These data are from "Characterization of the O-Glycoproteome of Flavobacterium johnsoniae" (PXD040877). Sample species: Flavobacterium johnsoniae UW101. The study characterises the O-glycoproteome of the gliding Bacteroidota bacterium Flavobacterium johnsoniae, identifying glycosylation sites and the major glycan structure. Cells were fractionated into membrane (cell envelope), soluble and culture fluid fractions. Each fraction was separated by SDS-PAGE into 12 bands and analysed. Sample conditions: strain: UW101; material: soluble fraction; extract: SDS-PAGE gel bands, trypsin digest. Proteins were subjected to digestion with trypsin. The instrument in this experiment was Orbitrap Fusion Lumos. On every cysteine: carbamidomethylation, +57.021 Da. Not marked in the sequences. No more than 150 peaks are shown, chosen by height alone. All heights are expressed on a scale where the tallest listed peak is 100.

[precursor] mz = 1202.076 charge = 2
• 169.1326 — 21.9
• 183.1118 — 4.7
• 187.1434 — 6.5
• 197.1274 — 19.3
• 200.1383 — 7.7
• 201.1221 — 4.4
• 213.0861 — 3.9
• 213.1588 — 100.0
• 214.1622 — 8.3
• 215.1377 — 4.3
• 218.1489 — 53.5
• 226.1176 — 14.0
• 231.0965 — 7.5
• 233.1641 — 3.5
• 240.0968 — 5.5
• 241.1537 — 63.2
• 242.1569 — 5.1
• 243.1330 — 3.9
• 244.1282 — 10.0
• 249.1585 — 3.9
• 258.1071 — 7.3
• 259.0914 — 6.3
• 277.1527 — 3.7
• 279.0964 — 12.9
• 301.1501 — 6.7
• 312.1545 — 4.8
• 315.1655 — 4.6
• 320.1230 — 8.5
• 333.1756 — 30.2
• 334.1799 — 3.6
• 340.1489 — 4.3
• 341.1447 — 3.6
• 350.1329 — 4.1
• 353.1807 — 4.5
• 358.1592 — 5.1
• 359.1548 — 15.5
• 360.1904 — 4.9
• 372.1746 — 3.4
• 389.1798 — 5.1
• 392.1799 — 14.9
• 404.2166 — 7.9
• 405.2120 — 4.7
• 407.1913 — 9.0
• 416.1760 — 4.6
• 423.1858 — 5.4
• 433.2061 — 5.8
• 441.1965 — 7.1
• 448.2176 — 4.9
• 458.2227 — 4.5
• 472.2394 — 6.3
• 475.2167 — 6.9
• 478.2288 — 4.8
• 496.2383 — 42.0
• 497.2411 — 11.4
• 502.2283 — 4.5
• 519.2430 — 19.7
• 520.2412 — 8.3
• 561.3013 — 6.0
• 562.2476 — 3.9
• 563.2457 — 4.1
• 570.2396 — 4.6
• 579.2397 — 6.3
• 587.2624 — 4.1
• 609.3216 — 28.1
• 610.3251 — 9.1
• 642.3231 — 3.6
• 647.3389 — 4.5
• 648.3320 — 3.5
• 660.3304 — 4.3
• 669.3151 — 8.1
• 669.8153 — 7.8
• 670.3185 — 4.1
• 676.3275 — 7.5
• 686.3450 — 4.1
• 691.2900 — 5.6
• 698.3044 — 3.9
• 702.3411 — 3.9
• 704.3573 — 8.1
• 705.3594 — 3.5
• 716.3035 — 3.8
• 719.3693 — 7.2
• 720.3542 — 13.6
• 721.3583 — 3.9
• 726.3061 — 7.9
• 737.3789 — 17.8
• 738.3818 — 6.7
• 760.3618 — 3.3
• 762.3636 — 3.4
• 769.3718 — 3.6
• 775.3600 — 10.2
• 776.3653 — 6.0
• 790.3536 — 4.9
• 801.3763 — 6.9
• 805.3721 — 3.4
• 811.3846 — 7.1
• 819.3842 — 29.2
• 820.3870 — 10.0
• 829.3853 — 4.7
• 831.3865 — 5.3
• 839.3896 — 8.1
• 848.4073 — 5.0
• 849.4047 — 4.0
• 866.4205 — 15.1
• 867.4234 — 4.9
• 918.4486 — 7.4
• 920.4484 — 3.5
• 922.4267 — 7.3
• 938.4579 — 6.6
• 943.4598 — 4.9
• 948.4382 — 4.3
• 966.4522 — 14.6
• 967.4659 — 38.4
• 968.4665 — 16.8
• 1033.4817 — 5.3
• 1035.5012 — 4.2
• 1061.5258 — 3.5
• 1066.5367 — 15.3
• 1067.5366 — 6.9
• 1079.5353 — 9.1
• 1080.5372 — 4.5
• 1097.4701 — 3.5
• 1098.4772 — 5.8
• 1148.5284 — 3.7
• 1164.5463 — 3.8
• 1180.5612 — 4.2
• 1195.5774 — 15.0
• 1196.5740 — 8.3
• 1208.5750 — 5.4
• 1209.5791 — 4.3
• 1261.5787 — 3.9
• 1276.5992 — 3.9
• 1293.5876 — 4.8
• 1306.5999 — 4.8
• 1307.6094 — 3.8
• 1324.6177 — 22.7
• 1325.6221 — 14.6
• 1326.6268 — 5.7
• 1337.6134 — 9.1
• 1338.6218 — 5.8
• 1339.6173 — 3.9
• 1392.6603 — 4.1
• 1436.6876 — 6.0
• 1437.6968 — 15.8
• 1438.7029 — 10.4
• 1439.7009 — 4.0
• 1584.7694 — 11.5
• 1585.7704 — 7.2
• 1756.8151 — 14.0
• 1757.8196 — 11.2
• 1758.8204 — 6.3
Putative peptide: [+26.0157]-TLYDKGDFIEEVTEQLYDAK
Probability correct: 80%
Competing matches: another sequence or form [20%]
Neutral mass: 2402.137 Da
Matched peaks: 213.16 a2; 241.15 b2; 218.15 y2; 496.24 y4; 967.47 y8; 333.18 y3; 819.38 b7; 609.32 y5; 1324.62 y11; 519.24 b4; 737.38 y6; 968.47 y8 isotope; 1437.70 y12; 359.15 int TEQ; 1066.54 y9; 866.42 y7; 1195.58 y10; 392.18 int LYD; 1325.62 y11 isotope; 966.45 b8; 1756.82 y15; 720.35 y6-NH3; 279.10 int YD; 1584.77 y13; 497.24 y4 isotope; 1757.82 y15 isotope; 1438.70 y12 isotope; 820.39 b7 isotope; 244.13 int DK; 1337.61 b11; 1079.54 b9; 610.33 y5 isotope; 407.19 int YDK; 320.12 int GDF; 520.24 int QLYD; 1196.57 y10 isotope; 214.16 a2 isotope; 669.32 b11^2+; 704.36 b6; 404.22 b3; 669.82 b11^2+ isotope; 200.14 y2-H2O; 231.10 int TE; 258.11 int EQ; 1585.77 y13 isotope; 801.38 b7-H2O; 1067.54 y9 isotope; 738.38 y6 isotope; 301.15 int DKG; 938.46 a8; 472.24 int TEQL; 1758.82 y15 2nd isotope; 259.09 int EE; 1436.69 b12; 433.21 int GDFI; 1338.62 b11 isotope; 1326.63 y11 2nd isotope; 240.10 int EQ-H2O; 1208.58 b10; 358.16 int EEV; 242.16 b2 isotope; 848.41 y7-H2O; 867.42 y7 isotope; 448.22 int KGDF; 478.23 y4-H2O; 1306.60 y11-H2O; 405.21 int QLY; 416.18 int DKGD; 315.17 y3-H2O; 1080.54 b9 isotope; 458.22 int VTEQ; 647.34 b5; 201.12 y2-NH3; 1209.58 b10 isotope; 340.15 int EEV-H2O; 215.14 int IE-CO; 948.44 b8-H2O; 686.35 b6-H2O; 350.13 int YDA; 670.32 b11^2+ 2nd isotope; 1439.70 y12 2nd isotope; 849.40 y7-H2O isotope; 249.16 int LY-CO; 721.36 y6-NH3 isotope; 243.13 int IE; 1339.62 b11 2nd isotope; 213.09 int TE-H2O; 1307.61 y11-H2O isotope; 277.15 int LY; 341.14 int TEQ-H2O; 334.18 y3 isotope; 769.37 b13^2+; 705.36 b6 isotope; 1061.53 b9-H2O; 372.17 int IEE; 760.36 b13-H2O^2+